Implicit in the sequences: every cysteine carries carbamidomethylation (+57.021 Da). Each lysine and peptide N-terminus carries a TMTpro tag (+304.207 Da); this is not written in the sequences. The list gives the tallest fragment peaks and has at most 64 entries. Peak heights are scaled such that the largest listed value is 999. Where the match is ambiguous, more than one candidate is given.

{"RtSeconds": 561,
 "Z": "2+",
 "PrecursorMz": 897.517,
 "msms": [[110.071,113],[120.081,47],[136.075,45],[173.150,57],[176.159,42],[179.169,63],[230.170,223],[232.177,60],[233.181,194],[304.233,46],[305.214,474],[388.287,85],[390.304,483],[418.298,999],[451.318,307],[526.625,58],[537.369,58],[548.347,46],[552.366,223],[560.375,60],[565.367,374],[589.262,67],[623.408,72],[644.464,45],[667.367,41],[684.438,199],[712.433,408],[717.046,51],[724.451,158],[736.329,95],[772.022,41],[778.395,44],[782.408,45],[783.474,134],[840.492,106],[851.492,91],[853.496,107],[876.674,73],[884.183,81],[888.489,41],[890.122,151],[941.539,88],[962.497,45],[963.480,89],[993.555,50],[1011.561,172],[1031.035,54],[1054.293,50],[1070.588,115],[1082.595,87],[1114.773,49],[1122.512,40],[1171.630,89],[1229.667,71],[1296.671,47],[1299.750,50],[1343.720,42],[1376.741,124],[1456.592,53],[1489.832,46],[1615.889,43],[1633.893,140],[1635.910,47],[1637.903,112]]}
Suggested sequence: IFFAGTETATK
ID confidence: 99%
Mods: only the fixed ones | Calculated monoisotopic mass: 1793.0220 Da | Explained intensity: 64% | Bond coverage: 10 of 10 | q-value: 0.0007 | Organism: Homo sapiens
Fragment assignments: 120.081 -> imm. F | 305.214 -> tag ion | 390.304 -> a1+ | 418.298 -> b1+ | 451.318 -> y1+ | 537.369 -> a2+ | 552.366 -> y2+ | 565.367 -> b2+ | 623.408 -> y3+ | 684.438 -> a3+ | 712.433 -> b3+ | 724.451 -> y4+ | 783.474 -> b4+ | 840.492 -> b5+ | 853.496 -> y5+ | 941.539 -> b6+ | 993.555 -> y7-H2O+ | 1011.561 -> y7+ | 1070.588 -> b7+ | 1082.595 -> y8+ | 1171.630 -> b8+ | 1229.667 -> y9+ | 1343.720 -> b10+ | 1376.741 -> y10+

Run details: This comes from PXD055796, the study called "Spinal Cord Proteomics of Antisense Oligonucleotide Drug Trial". This sample is of Homo sapiens origin. Conditions of this sample: run type: fraction series; material: spinal cord tissue; extract: high-pH reversed-phase peptide fraction; fraction: 24. Proteolysis: trypsin. Acquisition details: instrument Orbitrap Astral, fragmentation HCD.